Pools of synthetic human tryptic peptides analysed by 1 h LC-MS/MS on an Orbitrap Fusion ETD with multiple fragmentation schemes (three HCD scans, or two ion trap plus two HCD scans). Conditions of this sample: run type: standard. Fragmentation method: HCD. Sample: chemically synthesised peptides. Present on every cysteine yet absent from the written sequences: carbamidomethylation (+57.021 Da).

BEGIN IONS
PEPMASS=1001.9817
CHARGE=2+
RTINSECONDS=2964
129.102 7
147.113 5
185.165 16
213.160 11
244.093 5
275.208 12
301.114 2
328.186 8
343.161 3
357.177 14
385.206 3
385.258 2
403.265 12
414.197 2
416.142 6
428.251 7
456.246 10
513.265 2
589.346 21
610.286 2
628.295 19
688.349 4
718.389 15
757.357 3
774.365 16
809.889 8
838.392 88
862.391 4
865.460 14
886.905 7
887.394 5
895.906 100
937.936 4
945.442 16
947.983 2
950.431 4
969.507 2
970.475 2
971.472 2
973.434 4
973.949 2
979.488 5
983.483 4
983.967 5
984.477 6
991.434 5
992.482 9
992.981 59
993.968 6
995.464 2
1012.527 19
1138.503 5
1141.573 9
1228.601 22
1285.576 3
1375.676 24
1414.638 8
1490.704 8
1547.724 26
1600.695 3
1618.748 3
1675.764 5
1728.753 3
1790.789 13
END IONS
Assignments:
| m/z | ion |
|---|---|
| 147.113 | y1 +K |
| 275.208 | y2 +K |
| 403.265 | y3 +Q |
| 589.346 | y4 +W |
| 718.389 | y5 +E |
| 865.460 | y6 +F |
| 1012.527 | y7 +F |
| 1141.573 | y8 +E |
| 1228.601 | y9 +S |
| 1375.676 | y10 +F |
| 688.349 | y10^2 |
| 1490.704 | y11 +D |
| 1547.724 | y12 +G |
| 774.365 | y12^2 |
| 1618.748 | y13 +A |
| 809.889 | y13^2 |
| 1675.764 | y14 +G |
| 838.392 | y14^2 |
| 1790.789 | y15 +D |
| 895.906 | y15^2 |
| 945.442 | y16^2 +V |
| 213.160 | b2 +LV |
| 328.186 | b3 +D |
| 385.206 | b4 +G |
| 456.246 | b5 +A |
| 513.265 | b6 +G |
| 628.295 | b7 +D |
| 862.391 | b9 +FS |
| 991.434 | b10 +E |
| 1138.503 | b11 +F |
| 1285.576 | b12 +F |
| 1414.638 | b13 +E |
| 1600.695 | b14 +W |
| 1728.753 | b15 +Q |
| 129.102 | y1-H2O |
| 385.258 | y3-H2O |
| 886.905 | y15-H2O^2 |
| 887.394 | y15-NH3^2 |
| 610.286 | b7-H2O |
| 757.357 | b8-H2O |
| 973.434 | b10-H2O |
| 185.165 | a2 |
| 428.251 | a5 |
| 992.981 | precursor-H2O^2 |
| 244.093 | internal DGA |
| 301.114 | internal DGAG |
| 343.161 | internal VDGA |
Candidate sequences:
#1 LVDGAGDFSEFFEWQKK (confidence 0.99)
Chemical formula: C94H131N21O28; Monoisotopic mass: 2001.9472 Da; Share of listed intensity explained: 89%; Bond coverage: 16 of 16; Observed mass: 2001.949 Da; Order not shown by the fragments: none